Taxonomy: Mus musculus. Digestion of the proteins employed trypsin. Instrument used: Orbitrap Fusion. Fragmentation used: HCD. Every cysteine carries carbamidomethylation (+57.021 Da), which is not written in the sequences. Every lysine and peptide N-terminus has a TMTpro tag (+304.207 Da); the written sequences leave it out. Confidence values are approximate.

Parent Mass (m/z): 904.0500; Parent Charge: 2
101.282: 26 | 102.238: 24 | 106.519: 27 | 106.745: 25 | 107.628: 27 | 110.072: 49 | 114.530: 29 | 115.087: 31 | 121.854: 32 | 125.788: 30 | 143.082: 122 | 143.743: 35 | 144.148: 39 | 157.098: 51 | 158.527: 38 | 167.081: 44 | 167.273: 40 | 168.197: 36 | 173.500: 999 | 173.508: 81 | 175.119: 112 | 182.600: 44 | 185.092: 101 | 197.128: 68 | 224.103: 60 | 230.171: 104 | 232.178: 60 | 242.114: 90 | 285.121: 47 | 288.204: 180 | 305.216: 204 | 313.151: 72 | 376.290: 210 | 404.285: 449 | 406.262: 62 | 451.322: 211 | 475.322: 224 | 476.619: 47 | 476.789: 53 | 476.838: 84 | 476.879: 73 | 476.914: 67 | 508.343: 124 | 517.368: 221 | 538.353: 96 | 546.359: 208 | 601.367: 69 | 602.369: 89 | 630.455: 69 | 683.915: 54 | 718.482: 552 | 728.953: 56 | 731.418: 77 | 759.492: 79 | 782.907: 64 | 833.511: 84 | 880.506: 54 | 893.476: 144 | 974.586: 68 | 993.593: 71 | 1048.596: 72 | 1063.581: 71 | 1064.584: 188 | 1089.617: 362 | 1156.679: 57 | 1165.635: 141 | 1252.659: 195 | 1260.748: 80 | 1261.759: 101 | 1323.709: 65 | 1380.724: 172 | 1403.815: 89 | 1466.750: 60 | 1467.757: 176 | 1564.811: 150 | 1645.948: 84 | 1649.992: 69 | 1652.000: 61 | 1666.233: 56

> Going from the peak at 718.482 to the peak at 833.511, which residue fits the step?
The peaks are 115.029 apart, matching aspartate (D) with residue mass 115.027.

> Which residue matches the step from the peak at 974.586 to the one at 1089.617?
Subtraction gives 115.031, which matches the residue mass of aspartate (D) (115.027).

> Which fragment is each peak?
whole tag	305.216
a1	376.290
b1	404.285
y1	451.322
y2	508.343
b2	517.368
b3	630.455
y4	718.482
b4	759.492
y5	833.511
b6	974.586
y7	1048.596
b7	1089.617
y10	1403.815

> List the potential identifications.
* VILESQDPLGK (99%)
Further peaks fit a co-eluting peptide: VAAPAVLNDISK (2+), giving b2 475.322, y2 538.353, b3 546.359, y5 880.506, y6 993.593, y9 1260.748